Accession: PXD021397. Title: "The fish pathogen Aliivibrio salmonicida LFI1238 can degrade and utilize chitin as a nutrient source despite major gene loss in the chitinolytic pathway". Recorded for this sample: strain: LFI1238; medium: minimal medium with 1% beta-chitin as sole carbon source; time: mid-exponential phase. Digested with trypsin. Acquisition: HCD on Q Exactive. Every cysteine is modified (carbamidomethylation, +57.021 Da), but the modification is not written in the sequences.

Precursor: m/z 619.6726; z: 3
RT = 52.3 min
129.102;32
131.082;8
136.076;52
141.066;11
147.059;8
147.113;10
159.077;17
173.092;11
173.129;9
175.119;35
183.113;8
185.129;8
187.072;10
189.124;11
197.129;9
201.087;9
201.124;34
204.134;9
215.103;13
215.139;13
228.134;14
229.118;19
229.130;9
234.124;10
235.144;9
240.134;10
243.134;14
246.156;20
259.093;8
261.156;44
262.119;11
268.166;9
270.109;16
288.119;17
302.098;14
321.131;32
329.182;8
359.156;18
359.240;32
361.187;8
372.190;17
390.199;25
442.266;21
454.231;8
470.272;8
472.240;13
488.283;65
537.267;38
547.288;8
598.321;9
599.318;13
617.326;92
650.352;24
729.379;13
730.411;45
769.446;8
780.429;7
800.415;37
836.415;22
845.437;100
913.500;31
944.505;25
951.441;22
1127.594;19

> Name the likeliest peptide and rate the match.
ASEALKEALVDLEEIAR
ID confidence: 0.99

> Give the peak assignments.
- y1, 175.119
- y2, 246.156
- y3, 359.240
- y4, 488.283
- y5, 617.326
- y6, 730.411
- y7, 845.437
- y8, 944.505
- b2, 159.077
- b3, 288.119
- b4, 359.156
- b5, 472.240
- b7, 729.379
- b8, 800.415
- b9, 913.500
- b11, 1127.594
- y2-NH3, 229.130
- y4-H2O, 470.272
- y5-H2O, 599.318
- b2-H2O, 141.066
- b3-H2O, 270.109
- b5-H2O, 454.231
- a2, 131.082
- int. AL, 185.129
- int. EA, 201.087
- int. DL-CO, 201.124
- int. VD, 215.103
- int. LE-CO, 215.139
- int. DL, 229.118
- int. LE, 243.134
- int. EE, 259.093
- int. KEA, 329.182
- int. EALK, 442.266
Probable co-eluting peptide: ATINFVGSIDGELFEGGK [z=3] - y1 147.113, b2 173.092, y2 204.134, y3 261.156, y4 390.199, y5 537.267, b5 547.288, y6 650.352, y8 836.415, y9 951.441